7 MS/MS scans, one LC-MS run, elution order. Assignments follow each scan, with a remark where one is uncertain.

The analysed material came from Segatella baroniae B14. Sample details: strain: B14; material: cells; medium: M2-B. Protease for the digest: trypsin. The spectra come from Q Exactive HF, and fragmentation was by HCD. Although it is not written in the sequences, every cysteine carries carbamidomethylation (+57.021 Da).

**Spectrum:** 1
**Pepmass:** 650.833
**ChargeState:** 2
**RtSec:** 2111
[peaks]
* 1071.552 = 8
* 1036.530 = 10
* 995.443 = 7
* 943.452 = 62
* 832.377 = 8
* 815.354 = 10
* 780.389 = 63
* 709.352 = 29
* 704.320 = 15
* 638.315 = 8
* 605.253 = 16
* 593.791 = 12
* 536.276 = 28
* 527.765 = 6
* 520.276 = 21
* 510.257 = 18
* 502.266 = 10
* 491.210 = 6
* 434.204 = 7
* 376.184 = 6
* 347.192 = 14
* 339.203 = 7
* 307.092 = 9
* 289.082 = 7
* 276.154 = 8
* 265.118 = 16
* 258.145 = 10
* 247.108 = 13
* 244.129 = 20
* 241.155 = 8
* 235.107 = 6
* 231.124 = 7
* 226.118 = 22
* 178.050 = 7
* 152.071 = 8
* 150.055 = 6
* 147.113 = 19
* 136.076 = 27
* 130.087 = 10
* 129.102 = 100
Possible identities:
  LDKYAAQYAEK as its M+1 isotope - 0.99
Calculated mass: 1298.6507 Da; Bonds covered: 10 of 10; Source protein: Small ribosomal subunit protein bS6 (rpsF, D8DYP1); Residues whose order the peaks leave open: none
What each peak is: 129.102 (y1-H2O), 130.087 (y1-NH3), 136.076 (imm. Y), 147.113 (y1), 235.107 (internal-YA), 244.129 (internal-DK), 258.145 (y2-H2O), 276.154 (y2), 339.203 (b3-H2O), 347.192 (y3), 434.204 (internal-YAAQ), 502.266 (b4-H2O), 510.257 (y4), 520.276 (b4), 527.765 (y9-NH3^2), 536.276 (y9^2), 593.791 (y10^2), 638.315 (y5), 709.352 (y6), 780.389 (y7), 943.452 (y8), 1071.552 (y9)

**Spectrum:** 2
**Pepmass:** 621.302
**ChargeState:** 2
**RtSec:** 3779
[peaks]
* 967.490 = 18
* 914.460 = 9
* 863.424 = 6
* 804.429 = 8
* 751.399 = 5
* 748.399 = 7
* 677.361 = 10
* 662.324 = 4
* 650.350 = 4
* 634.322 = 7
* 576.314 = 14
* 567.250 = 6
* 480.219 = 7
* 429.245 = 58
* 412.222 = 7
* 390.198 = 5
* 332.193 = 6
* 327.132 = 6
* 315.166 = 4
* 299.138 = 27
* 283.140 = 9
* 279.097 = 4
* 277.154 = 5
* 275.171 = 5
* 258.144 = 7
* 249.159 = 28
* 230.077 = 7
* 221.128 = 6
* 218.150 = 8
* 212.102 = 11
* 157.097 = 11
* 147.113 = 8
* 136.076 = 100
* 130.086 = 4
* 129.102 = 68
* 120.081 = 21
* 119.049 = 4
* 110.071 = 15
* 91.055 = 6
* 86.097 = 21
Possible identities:
  YYYTFLDQK as its M+1 isotope - 0.95
Calculated mass: 1239.5812 Da; Bonds covered: 6 of 8; Source protein: Alanine--tRNA ligase (alaS, D8DT48); Residues whose order the peaks leave open: F5-L6
What each peak is: 86.097 (imm. L/I), 120.081 (imm. F), 129.102 (y1-H2O), 130.086 (y1-NH3), 136.076 (imm. Y), 147.113 (y1), 258.144 (y2-NH3), 275.171 (y2), 299.138 (a2), 327.132 (b2), 390.198 (y3), 650.350 (y5), 751.399 (y6), 914.460 (y7)

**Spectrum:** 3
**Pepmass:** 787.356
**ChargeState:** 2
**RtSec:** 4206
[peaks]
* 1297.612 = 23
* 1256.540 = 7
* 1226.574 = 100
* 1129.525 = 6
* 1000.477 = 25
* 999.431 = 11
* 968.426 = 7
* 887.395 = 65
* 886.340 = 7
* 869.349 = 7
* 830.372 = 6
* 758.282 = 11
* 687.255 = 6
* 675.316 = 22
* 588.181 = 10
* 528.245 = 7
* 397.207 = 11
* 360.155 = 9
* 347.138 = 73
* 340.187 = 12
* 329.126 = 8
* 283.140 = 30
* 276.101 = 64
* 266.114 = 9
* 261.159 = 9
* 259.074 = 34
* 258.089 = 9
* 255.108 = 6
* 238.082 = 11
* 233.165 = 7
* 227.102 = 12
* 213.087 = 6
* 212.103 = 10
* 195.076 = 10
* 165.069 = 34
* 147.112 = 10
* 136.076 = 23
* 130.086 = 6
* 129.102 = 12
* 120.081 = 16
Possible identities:
  M[Oxidation]QAPELPDFMSYK as its M+1 isotope - 0.99
Calculated mass: 1571.7000 Da; Bonds covered: 9 of 12; Source protein: Uncharacterized protein (PBR_2024, D8DWJ1); Residues whose order the peaks leave open: M1-Q2, P7-D8, S11-Y12
What each peak is: 120.081 (imm. F), 129.102 (y1-H2O), 130.086 (y1-NH3), 136.076 (imm. Y), 147.112 (y1), 212.103 (b2-CH4SO), 213.087 (internal-PD), 227.102 (internal-PE), 258.089 (b2-H2O), 259.074 (b2-NH3), 276.101 (b2), 283.140 (b3-CH4SO), 329.126 (b3-H2O), 340.187 (internal-PEL), 347.138 (b3), 360.155 (internal-PDF), 397.207 (y3), 528.245 (y4), 675.316 (y5), 887.395 (y7), 1000.477 (y8), 1129.525 (y9), 1226.574 (y10), 1297.612 (y11)

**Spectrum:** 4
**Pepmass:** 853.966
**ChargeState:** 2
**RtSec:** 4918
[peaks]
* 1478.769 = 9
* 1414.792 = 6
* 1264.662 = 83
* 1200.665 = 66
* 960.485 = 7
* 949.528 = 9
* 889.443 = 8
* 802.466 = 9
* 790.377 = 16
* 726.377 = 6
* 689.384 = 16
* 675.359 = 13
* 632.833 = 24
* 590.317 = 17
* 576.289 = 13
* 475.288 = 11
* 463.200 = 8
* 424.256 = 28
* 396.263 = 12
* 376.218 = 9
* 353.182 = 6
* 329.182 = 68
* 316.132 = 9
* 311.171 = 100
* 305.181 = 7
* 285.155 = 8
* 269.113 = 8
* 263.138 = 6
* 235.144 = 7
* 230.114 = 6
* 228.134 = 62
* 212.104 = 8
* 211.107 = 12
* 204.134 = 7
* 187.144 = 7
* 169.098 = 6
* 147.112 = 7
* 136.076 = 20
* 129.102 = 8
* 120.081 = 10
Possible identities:
  VQTIPAM[Oxidation]FLVDVATGK as its M+1 isotope - 0.98
Calculated mass: 1704.9120 Da; Bonds covered: 12 of 15; Source protein: Thioredoxin family protein (PBR_1067, D8DUP7); Residues whose order the peaks leave open: V1-Q2, P5-M7
What each peak is: 120.081 (imm. F), 129.102 (y1-H2O), 147.112 (y1), 169.098 (internal-PA), 204.134 (y2), 211.107 (b2-NH3), 212.104 (internal-QT-H2O), 228.134 (b2), 230.114 (internal-QT), 305.181 (y3), 311.171 (b3-H2O), 316.132 (internal-PAM[Oxidation]), 329.182 (b3), 376.218 (y4), 424.256 (b4-H2O), 463.200 (internal-PAM[Oxidation]F), 475.288 (y5), 576.289 (internal-PAM[Oxidation]FL), 590.317 (y6), 632.833 (y12^2), 689.384 (y7), 802.466 (y8), 949.528 (y9), 1200.665 (y12-CH4SO), 1264.662 (y12), 1414.792 (y14-CH4SO)

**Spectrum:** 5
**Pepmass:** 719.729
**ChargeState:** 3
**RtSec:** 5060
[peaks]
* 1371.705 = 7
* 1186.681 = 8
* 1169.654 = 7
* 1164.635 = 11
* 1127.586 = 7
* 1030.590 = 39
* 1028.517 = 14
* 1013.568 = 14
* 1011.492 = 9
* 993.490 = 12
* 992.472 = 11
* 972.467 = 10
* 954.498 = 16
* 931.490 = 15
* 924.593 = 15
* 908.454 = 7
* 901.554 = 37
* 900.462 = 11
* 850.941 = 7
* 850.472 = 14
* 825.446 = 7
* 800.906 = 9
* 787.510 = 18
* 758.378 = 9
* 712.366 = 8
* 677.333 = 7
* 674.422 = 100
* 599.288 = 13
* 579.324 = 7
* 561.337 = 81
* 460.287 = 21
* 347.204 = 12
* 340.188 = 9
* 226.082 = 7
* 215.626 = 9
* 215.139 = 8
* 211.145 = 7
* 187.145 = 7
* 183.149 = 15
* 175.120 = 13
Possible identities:
  GLGINDDLNGVERPVTFPIK as its M+3 isotope - 0.30
  GLGINDDLN[Deamidated]GVERPVTFPIK as its M+2 isotope - 0.10
What each peak is for the leading candidate: 677.333 (b13^2)

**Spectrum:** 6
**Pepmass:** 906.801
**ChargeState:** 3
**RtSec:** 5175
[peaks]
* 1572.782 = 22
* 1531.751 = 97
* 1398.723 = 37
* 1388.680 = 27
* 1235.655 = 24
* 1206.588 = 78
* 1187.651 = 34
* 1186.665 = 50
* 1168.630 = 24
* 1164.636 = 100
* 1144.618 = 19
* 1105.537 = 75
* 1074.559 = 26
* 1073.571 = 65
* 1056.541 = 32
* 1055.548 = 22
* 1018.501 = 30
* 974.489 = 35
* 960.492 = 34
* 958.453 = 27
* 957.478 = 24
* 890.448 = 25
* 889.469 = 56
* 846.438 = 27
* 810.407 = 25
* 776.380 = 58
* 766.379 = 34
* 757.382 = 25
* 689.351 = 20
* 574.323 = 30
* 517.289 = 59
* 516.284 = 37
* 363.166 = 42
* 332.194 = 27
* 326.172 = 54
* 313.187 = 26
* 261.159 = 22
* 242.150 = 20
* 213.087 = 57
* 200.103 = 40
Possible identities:
  QVNDKELFVLPDITSELSDLEANK as its M+1 isotope - 0.99
Calculated mass: 2716.3807 Da; Bonds covered: 13 of 23; Source protein: Protein translocase subunit SecA (secA, D8DT73); Residues whose order the peaks leave open: Q1-F8, P11-D12, L20-E21, N23-K24
What each peak is: 213.087 (internal-PD), 261.159 (y2), 326.172 (internal-LPD), 332.194 (y3), 574.323 (y5), 689.351 (y6), 757.382 (y14-H2O^2), 766.379 (y14^2), 776.380 (y7), 810.407 (b7-NH3), 889.469 (y8), 957.478 (b8-NH3), 974.489 (b8), 1018.501 (y9), 1055.548 (b9-H2O), 1056.541 (b9-NH3), 1073.571 (b9), 1105.537 (y10), 1168.630 (b10-H2O), 1186.665 (b10), 1206.588 (y11), 1398.723 (b12), 1531.751 (y14)

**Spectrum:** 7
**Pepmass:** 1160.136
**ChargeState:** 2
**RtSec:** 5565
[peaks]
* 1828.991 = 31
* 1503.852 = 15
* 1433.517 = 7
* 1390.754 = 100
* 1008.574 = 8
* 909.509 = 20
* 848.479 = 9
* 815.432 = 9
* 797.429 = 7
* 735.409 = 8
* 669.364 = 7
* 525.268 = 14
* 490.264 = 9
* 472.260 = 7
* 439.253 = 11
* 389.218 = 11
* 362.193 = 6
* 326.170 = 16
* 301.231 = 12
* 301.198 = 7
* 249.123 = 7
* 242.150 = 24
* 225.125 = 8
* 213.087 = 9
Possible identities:
  IQFTPDLLPADVVGTLIYSQK as its M+1 isotope - 0.90
Calculated mass: 2317.2569 Da; Bonds covered: 8 of 20; Source protein: ATPase, MoxR family (moxR, D8DWM3); Residues whose order the peaks leave open: I1-Q2, P5-L7, P9-V12, G14-I17, Y18-K21
What each peak is: 213.087 (internal-PD), 225.125 (b2-NH3), 242.150 (b2), 249.123 (internal-FT), 326.170 (internal-PDL), 389.218 (b3), 439.253 (internal-PDLL), 472.260 (b4-H2O), 490.264 (b4), 525.268 (y4), 797.429 (b7-H2O), 815.432 (b7), 909.509 (y8), 1008.574 (y9), 1390.754 (y13), 1503.852 (y14), 1828.991 (y17)